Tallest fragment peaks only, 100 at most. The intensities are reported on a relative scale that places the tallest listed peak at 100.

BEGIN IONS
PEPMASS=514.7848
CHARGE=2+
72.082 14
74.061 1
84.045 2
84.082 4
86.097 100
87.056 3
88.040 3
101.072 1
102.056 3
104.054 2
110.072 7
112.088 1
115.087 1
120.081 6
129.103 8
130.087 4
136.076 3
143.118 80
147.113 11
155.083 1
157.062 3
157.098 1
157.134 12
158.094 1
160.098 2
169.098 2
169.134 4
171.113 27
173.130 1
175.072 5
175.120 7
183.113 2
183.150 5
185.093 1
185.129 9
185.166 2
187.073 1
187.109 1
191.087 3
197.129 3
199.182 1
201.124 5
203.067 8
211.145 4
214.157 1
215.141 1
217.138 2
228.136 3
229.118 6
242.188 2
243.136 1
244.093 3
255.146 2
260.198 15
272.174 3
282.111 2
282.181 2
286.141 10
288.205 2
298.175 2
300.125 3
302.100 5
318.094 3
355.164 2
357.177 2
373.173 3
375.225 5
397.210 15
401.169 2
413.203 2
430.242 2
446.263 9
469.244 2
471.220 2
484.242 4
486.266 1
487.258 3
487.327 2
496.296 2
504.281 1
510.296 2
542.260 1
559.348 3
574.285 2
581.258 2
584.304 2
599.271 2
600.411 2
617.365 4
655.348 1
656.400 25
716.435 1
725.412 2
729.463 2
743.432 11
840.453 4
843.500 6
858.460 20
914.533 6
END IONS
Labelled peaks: 147.113 y1, 260.198 y2, 375.225 y3, 446.263 y4, 559.348 y5, 656.400 y6, 743.432 y7, 858.460 y8, 171.113 b2, 286.141 b3, 373.173 b4, 129.103 y1-H2O, 130.087 y1-NH3, 242.188 y2-H2O, 840.453 y8-H2O, 355.164 b4-H2O, 143.118 a2, 157.098 SP-CO internal, 157.134 IA-CO internal, 175.072 DS-CO internal, 183.150 PI-CO internal, 185.093 SP internal, 185.129 IA internal, 187.073 AD internal, 201.124 LD-CO internal, 203.067 DS internal, 211.145 PI internal, 229.118 LD internal, 282.181 PIA internal, 298.175 SPI internal, 397.210 PIAD internal, 413.203 LDSP internal, 510.296 PIADL internal, 84.082 imm. K-NH3, 86.097 imm. L/I, 88.040 imm. D
Putative peptide: GLDSPIADLK
Conf.: 0.99
Lower-ranked matches: n/a
Modified residues: none | Chemical formula: C45H77N11O16 | Mass error: +0.1 ppm | Bonds covered: 8 of 9 | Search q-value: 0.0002 | Source protein: Probable cytosol aminopeptidase (pepA, A0ABY3Z7W7) | Species: Streptomyces rimosus | Observed mass: 1027.555 Da | Stretches of unproven order: G1-L2

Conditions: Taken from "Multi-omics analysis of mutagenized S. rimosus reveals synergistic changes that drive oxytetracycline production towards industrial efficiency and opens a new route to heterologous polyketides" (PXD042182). The biological material was derived from Streptomyces rimosus subsp. rimosus. Sample conditions: material: cells. The proteins underwent trypsin digestion. Spectra from Q Exactive HF. Fragment m/z values are singly charged equivalents where a charge could be assigned, and as recorded otherwise.